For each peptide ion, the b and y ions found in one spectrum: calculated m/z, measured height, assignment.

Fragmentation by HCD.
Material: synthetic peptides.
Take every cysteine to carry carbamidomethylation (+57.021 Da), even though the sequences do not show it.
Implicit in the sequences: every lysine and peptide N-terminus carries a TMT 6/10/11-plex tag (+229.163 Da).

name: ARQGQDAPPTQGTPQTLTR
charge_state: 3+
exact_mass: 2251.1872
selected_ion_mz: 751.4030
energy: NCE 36
mass: [175.119, 276.167, 293.187, 321.698, 358.208, 385.727, 389.251, 443.241, 457.308, 478.759, 490.298, 527.286, 575.812, 600.323, 618.357, 626.336, 648.849, 690.365, 715.410, 718.876, 769.400, 770.447, 816.457, 873.479, 881.955, 885.474, 932.479, 956.511, 1001.537, 1039.545, 1102.585, 1199.638, 1296.691, 1367.728, 1537.792]
i: [60, 20, 10, 20, 30, 20, 10, 999, 10, 280, 30, 320, 40, 40, 20, 60, 390, 70, 190, 70, 100, 20, 40, 180, 10, 300, 10, 220, 100, 20, 100, 290, 170, 170, 10]
label: ["y1", "y2", "b3(2+)", "b4(2+)", "y6(2+)", "b5(2+)", "y3", "b6(2+)", "b2", "b7(2+)", "y4", "b8(2+)", "b9(2+)", "y11(2+)", "y5", "b10(2+)", "y12(2+)", "b11(2+)", "y6", "b12(2+)", "b13(2+)", "b5", "y7", "y8", "b15(2+)", "b6", "b16(2+)", "b7", "y9", "b18(2+)", "y10", "y11", "y12", "y13", "b13"]

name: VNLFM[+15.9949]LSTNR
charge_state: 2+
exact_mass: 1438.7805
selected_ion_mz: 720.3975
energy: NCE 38
mass: [175.119, 289.162, 329.239, 390.210, 443.282, 477.242, 556.282, 556.366, 590.326, 703.434, 737.361, 850.469, 884.429, 963.553, 1050.586, 1111.556]
i: [799, 220, 999, 140, 749, 210, 40, 859, 290, 849, 30, 190, 60, 80, 40, 80]
label: ["y1", "y2", "b1", "y3", "b2", "y4", "y9(2+)", "b3", "y5", "b4", "y6", "b5", "y7", "b6", "b7", "y9"]

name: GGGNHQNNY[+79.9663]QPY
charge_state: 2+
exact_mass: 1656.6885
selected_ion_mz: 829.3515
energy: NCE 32
mass: [182.081, 279.134, 390.701, 407.193, 447.723, 504.744, 515.278, 626.259, 652.336, 690.288, 738.815, 780.395, 894.438, 1008.481, 1251.510, 1379.569]
i: [60, 549, 340, 90, 559, 999, 120, 999, 190, 979, 30, 829, 490, 250, 80, 120]
label: ["y1", "y2", "b6(2+)", "y3", "b7(2+)", "b8(2+)", "b4", "b9(2+)", "b5", "b10(2+)", "b11(2+)", "b6", "b7", "b8", "b9", "b10"]

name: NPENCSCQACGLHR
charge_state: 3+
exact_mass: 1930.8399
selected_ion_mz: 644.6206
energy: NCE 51
mass: [175.119, 312.178, 344.213, 425.262, 441.266, 482.283, 570.308, 642.314, 684.351, 713.351, 841.410, 844.382, 1001.440]
i: [290, 70, 999, 10, 80, 70, 300, 60, 150, 80, 20, 20, 20]
label: ["y1", "y2", "b1", "y3", "b2", "y4", "b3", "y5", "b4", "y6", "y7", "b5", "y8"]

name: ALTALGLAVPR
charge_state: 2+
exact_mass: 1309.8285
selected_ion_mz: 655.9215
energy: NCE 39
mass: [175.119, 272.172, 301.207, 371.240, 414.291, 442.277, 515.339, 555.361, 586.376, 612.383, 699.460, 725.467, 756.482, 796.504, 869.566, 897.552, 940.603, 1010.636, 1039.671, 1136.724]
i: [270, 739, 999, 100, 420, 90, 240, 40, 310, 170, 180, 100, 500, 130, 210, 240, 310, 240, 110, 30]
label: ["y1", "y2", "b1", "y3", "b2", "y4", "b3", "y5", "b4", "y6", "b5", "y7", "b6", "y8", "b7", "y9", "b8", "y10", "b9", "b10"]

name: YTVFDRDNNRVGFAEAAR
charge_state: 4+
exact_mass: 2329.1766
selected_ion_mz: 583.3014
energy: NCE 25
mass: [175.119, 246.156, 259.140, 317.193, 332.674, 393.234, 446.236, 488.770, 492.587, 494.281, 504.258, 506.277, 517.273, 530.929, 537.281, 545.791, 556.288, 563.790, 593.350, 602.813, 605.311, 620.812, 628.990, 646.657, 660.326, 664.341, 672.004, 695.683, 719.362, 721.363, 740.418, 855.445]
i: [320, 20, 20, 280, 30, 40, 90, 30, 999, 130, 340, 110, 160, 30, 50, 30, 30, 280, 160, 310, 20, 40, 40, 30, 110, 40, 270, 150, 260, 100, 30, 110]
label: ["y1", "y2", "y5(2+)", "y3", "y6(2+)", "b1", "y4", "y9(2+)", "y13(3+)", "b2", "b10(3+)", "b6(2+)", "y5", "y14(3+)", "b11(3+)", "y10(2+)", "b12(3+)", "b7(2+)", "b3", "y11(2+)", "b13(3+)", "b8(2+)", "b14(3+)", "y17(3+)", "y12(2+)", "y6", "b15(3+)", "b16(3+)", "b17(3+)", "y7", "b4", "b5"]

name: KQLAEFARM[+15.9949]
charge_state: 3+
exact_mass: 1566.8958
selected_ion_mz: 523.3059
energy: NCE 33
mass: [166.053, 294.218, 322.154, 358.247, 414.789, 450.308, 514.829, 540.260, 587.428, 588.363, 623.882, 669.302, 701.932, 740.340, 853.424, 981.482, 1028.651]
i: [200, 260, 10, 380, 390, 270, 999, 90, 30, 539, 470, 50, 20, 70, 30, 30, 20]
label: ["y1", "b1(2+)", "y2", "b2(2+)", "b3(2+)", "b4(2+)", "b5(2+)", "y4", "b1", "b6(2+)", "b7(2+)", "y5", "b8(2+)", "y6", "y7", "y8", "b5"]

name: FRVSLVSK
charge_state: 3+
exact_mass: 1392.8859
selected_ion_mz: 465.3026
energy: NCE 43
mass: [267.173, 316.708, 360.224, 376.276, 377.239, 416.766, 431.284, 463.308, 466.300, 509.335, 509.816, 533.340, 562.376, 632.408, 675.460, 719.440, 762.492, 832.524, 861.561, 931.593, 1018.625]
i: [210, 20, 130, 270, 110, 90, 10, 999, 80, 30, 50, 40, 360, 20, 80, 30, 90, 70, 40, 20, 20]
label: ["b2(2+)", "b3(2+)", "b4(2+)", "y1", "b1", "b5(2+)", "y6(2+)", "y2", "b6(2+)", "y7(2+)", "b7(2+)", "b2", "y3", "b3", "y4", "b4", "y5", "b5", "y6", "b6", "b7"]